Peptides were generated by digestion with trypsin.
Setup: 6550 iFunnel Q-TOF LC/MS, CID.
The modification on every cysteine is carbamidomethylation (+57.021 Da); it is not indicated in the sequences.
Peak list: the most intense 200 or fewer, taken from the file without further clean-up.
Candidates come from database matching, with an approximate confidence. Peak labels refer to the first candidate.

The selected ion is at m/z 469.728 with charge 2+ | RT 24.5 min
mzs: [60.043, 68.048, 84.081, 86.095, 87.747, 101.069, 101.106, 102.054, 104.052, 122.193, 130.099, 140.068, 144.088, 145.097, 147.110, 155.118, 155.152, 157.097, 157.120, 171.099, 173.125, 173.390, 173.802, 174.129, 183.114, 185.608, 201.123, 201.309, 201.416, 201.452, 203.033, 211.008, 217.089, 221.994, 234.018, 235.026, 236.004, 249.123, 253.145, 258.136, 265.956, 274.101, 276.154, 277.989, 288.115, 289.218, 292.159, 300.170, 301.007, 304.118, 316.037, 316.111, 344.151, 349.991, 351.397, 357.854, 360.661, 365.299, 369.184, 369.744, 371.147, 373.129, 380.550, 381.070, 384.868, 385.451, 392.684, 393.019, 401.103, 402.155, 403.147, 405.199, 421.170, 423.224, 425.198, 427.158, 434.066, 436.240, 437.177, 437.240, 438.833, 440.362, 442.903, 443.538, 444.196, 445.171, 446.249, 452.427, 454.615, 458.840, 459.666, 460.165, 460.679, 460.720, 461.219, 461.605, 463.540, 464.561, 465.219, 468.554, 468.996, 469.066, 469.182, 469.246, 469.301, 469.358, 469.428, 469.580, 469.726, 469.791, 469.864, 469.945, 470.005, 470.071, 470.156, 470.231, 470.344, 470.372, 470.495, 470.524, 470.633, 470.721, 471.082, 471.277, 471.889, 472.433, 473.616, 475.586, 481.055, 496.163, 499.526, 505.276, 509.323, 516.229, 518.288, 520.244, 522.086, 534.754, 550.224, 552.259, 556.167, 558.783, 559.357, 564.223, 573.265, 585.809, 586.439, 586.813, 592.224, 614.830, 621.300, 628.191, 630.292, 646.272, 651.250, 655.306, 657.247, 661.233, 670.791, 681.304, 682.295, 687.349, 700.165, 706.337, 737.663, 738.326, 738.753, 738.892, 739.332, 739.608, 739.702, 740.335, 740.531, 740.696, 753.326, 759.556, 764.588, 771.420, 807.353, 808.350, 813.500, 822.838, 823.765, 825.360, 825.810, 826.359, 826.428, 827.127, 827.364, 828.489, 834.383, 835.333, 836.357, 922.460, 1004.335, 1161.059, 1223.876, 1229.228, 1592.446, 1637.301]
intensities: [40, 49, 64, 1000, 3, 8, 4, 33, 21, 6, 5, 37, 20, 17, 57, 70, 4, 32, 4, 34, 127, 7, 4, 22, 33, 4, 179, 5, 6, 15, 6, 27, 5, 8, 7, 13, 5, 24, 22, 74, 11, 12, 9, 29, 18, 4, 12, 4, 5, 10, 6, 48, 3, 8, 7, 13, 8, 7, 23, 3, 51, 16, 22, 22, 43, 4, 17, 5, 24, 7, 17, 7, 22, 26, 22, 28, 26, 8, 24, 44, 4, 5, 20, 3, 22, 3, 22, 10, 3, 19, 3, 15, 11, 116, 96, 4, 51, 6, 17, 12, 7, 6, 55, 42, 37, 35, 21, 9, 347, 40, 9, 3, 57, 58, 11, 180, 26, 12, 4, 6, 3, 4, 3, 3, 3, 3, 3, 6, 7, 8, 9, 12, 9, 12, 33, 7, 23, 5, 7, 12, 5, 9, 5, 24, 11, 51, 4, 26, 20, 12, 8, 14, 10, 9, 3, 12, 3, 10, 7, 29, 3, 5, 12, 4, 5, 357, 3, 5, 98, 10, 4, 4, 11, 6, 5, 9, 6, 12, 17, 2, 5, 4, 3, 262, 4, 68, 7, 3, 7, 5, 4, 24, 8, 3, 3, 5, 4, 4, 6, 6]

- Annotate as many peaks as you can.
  {"60.043": "immonium S", "84.081": "immonium K-17", "86.095": "immonium L/I", "101.106": "immonium K", "102.054": "immonium E", "147.110": "y1", "173.125": "a2", "174.129": "a2 isotope", "183.114": "b2-18", "201.123": "b2", "274.101": "int(SGE)", "276.154": "y2", "316.111": "int(GEE)", "360.661": "y6-18^2", "403.147": "int(SGEE)", "423.224": "y3", "460.720": "p-18^2", "461.219": "p-18^2 isotope", "469.726": "p^2", "516.229": "b5", "552.259": "y4", "681.304": "y5", "738.326": "y6", "739.332": "y6 isotope", "740.335": "y6 2nd isotope", "807.353": "y7-18", "808.350": "y7-18 isotope", "825.360": "y7", "826.359": "y7 isotope", "827.364": "y7 2nd isotope"}

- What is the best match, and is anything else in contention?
  LSGEEFEK
Probability: 0.99
Next best: n/a

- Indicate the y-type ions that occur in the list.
  y1, y2, y3, y4, y5, y6 and y7.